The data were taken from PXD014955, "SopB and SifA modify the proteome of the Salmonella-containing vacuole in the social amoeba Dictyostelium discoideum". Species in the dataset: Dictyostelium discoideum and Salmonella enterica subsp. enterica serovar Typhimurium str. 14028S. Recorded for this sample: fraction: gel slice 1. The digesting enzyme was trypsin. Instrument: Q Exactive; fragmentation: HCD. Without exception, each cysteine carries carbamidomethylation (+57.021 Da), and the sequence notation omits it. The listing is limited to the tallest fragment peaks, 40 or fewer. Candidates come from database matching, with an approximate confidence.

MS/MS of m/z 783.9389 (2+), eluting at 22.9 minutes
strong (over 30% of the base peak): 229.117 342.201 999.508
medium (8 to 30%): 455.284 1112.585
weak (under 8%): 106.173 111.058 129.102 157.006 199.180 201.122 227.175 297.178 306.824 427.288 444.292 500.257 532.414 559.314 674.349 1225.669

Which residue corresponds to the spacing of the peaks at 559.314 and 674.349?
With a residue mass of 115.027, aspartate (D) matches the gap of 115.035.

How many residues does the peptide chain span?
The peptide is 14 residues long.

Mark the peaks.
444.292: y4
559.314: y5
674.349: y6
999.508: y9
500.257: y9++
1112.585: y10
1225.669: y11
229.117: b2
342.201: b3
455.284: b4
201.122: a2
427.288: a4
199.180: internal LL-CO
227.175: internal LL

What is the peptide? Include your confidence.
  DLLLLPIDDDVGIR (confidence 99%)

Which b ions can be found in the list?
b2, b3 and b4.